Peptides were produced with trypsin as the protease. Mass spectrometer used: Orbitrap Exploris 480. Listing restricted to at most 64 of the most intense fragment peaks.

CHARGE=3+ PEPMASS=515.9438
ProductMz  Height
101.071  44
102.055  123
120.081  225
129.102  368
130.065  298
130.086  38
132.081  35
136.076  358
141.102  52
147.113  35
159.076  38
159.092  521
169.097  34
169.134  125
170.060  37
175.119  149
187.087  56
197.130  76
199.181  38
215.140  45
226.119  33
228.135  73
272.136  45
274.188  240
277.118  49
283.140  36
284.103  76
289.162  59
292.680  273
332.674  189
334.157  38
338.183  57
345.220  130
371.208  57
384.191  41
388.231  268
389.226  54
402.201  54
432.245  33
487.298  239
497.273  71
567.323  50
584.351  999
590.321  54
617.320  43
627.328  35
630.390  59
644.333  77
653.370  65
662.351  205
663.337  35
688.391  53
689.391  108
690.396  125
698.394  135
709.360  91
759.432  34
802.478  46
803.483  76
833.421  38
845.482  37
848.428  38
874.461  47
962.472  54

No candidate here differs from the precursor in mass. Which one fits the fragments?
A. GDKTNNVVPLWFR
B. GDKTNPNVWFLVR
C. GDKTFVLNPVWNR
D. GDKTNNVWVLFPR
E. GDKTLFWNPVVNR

E, sequence GDKTLFWNPVVNR. Looking at matched b and y ions, we get 2 for A, 3 for B, 3 for C, 2 for D and 11 for E.

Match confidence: high, 99%
Labelled peaks: 175.12: y1+, 289.16: y2+, 388.23: y3+, 487.30: y4+, 584.35: y5+, 292.68: y5++, 698.39: y6+, 402.20: b4+, 662.35: b6+, 848.43: b7+, 962.47: b8+, 272.14: y2-NH3+, 371.21: y3-NH3+, 567.32: y5-NH3+, 283.14: b3-H2O+, 384.19: b4-H2O+, 497.27: b5-H2O+, 169.13: int(PV-CO), 197.13: int(PV), 215.14: int(TL), 334.16: int(FW), 120.08: immonium F, 159.09: immonium W